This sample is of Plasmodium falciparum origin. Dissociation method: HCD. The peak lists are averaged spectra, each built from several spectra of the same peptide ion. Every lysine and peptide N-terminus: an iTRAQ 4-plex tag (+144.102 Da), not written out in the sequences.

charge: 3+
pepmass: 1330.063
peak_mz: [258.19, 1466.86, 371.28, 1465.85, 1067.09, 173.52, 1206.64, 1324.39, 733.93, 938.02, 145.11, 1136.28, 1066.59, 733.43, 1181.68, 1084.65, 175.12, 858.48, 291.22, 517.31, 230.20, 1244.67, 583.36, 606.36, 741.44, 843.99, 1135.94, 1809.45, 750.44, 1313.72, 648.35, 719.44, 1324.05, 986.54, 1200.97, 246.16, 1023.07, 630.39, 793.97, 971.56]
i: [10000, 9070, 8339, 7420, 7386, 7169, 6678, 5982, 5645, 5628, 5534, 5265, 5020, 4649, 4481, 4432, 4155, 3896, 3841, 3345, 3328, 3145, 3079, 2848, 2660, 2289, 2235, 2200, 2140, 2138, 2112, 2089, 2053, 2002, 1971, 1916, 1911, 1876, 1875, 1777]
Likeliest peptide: IIPDKTNNTLTIEDSGIGMTKNDLINNLGTIAR
P(correct): 99%
Matched intensity: 60% | Residues whose order the peaks leave open: P3-D4, K5-T11, I12-D14, G16-I17, G18-M19, T20-K21, N22-D23, G29-I31
Annotation:
cleaved tag	145.11
y_1+	175.12
a_1+	230.20
y_2+	246.16
b_1+	258.19
b_2+	371.28
y_5+	517.31
b_4+	583.36
y_6+	630.39
b_11-H2O++	741.44
b_11++	750.44
y_14++	843.99
y_8+	858.48
y_16++	938.02
y_9+	971.56
y_18++	1023.07
y_19++	1066.59
y_19++ M+1	1067.09
y_10+	1084.65
y_31+++	1206.64
y_12+	1313.72
precursor-H2O+++	1324.05
precursor-NH3+++	1324.39
y_31++	1809.45